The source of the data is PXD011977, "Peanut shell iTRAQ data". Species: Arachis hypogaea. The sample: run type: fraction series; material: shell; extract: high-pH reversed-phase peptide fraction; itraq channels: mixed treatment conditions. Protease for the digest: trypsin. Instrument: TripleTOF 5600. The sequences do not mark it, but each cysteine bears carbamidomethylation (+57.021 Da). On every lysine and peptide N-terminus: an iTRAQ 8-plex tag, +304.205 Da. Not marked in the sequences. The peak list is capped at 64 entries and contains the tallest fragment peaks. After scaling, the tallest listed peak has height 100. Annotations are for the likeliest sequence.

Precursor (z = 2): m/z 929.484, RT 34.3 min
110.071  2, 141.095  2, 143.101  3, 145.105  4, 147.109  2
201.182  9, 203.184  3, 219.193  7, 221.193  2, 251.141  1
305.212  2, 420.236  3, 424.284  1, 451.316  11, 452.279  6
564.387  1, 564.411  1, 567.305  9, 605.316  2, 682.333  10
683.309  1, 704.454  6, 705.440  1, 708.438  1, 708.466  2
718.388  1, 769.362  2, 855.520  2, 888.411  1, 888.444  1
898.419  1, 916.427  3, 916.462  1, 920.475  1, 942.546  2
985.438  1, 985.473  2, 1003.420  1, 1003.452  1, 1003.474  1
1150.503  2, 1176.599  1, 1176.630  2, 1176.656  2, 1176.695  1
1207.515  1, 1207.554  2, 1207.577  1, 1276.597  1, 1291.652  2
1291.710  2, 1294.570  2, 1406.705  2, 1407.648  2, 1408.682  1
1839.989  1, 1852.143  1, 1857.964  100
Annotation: y_1 = 451.316; y_2 = 564.411; y_4 = 708.466; y_5 = 855.520; y_6 = 942.546; y_8 = 1176.656; y_10 = 1406.705; b_1 = 452.279; b_2 = 567.305; b_3 = 682.333; b_4 = 769.362; b_5 = 916.427; b_6 = 1003.474; b_8 = 1207.554; b_9 = 1294.570; b_10 = 1407.648; b_5-H2O = 898.419; b_9-H2O = 1276.597; a_1 = 424.284; precursor-H2O++ = 920.475; whole tag = 305.212
Putative IDs: {"FDDSFSFGSIK": "99%"}
Formula: C72[13C]14H128N18[15N]2O25
Calculated monoisotopic mass: 1856.9770 Da
Backbone bonds with an ion: 10 of 10
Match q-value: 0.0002
Precursor neutral mass: 1856.953 Da
Order not shown by the fragments: none